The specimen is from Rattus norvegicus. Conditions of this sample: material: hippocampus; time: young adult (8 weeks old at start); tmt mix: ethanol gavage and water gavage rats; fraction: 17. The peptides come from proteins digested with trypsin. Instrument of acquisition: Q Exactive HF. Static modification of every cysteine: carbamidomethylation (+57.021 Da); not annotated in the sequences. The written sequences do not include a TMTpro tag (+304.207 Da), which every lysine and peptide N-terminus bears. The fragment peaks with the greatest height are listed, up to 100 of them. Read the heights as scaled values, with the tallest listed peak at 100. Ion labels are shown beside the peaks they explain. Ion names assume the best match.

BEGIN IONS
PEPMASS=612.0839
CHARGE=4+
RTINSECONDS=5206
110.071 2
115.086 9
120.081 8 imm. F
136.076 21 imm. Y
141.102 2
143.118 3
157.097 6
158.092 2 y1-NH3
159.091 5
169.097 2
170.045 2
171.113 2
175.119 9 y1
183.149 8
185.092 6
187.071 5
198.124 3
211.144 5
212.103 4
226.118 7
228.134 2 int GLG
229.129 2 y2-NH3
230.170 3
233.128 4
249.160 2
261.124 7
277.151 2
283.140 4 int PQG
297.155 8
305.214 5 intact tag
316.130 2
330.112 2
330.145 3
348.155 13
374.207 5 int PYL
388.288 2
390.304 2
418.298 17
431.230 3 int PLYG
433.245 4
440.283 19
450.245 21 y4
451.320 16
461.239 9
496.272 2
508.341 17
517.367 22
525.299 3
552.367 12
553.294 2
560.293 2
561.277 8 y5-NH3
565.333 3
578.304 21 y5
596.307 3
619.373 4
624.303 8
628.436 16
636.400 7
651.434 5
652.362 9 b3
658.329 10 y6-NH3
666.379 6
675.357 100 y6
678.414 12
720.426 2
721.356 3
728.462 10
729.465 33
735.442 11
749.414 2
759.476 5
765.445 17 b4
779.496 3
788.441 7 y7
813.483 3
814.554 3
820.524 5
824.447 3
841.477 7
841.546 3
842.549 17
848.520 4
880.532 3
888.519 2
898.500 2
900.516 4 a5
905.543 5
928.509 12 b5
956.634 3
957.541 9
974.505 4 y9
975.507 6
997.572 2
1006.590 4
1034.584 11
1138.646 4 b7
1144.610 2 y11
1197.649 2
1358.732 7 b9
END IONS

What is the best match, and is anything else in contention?
SPYLYPLYGLGELPQGFAR
Match confidence: very high, 99%
Runners-up: n/a